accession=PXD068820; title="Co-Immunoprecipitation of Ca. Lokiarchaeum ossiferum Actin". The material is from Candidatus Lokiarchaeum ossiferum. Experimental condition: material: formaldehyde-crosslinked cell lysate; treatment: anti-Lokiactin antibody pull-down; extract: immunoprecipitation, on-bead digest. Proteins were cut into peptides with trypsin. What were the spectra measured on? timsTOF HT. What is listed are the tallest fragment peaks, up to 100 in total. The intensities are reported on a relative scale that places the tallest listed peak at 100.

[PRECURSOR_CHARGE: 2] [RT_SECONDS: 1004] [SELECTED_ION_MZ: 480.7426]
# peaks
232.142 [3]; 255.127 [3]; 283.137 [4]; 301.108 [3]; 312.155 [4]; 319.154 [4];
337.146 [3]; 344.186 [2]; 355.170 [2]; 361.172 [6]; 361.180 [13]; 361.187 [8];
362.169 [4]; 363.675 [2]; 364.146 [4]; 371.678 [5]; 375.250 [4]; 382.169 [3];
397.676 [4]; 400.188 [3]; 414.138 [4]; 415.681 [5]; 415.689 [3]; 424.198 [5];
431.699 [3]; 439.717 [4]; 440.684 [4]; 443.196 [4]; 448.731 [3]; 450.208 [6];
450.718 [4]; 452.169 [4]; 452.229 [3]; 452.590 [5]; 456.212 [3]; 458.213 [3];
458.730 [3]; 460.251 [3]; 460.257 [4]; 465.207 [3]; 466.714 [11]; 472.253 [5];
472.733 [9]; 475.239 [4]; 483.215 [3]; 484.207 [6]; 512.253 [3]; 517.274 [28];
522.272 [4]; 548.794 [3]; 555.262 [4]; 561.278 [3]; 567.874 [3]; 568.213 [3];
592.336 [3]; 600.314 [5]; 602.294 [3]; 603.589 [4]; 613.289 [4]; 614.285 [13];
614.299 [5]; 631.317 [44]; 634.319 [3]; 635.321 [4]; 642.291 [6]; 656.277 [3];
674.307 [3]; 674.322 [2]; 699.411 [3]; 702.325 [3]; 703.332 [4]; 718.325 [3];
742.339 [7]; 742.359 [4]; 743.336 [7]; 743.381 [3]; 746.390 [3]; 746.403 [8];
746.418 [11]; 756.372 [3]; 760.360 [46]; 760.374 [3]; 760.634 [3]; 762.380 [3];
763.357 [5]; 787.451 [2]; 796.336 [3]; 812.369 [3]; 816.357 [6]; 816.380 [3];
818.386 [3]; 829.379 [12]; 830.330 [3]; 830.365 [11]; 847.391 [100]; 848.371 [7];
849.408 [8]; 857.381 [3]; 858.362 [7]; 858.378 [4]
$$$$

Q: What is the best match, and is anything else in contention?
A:
1. ISENGVEGR (confident)

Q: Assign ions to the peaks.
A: y8 847.391, y7 760.360, y6 631.317, y5 517.274, y3 361.180, y6-NH3 614.285, y8-H2O 829.379, y8-NH3 830.365, y7-NH3 743.336, y7-H2O 742.339, b5-NH3 484.207, y7-H2O²⁺ 371.678, y8²⁺ 424.198, b3-H2O 312.155, b5-H2O 483.215, y2 232.142, y8-NH3²⁺ 415.689, y4 460.251

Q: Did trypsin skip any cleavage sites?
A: None were missed.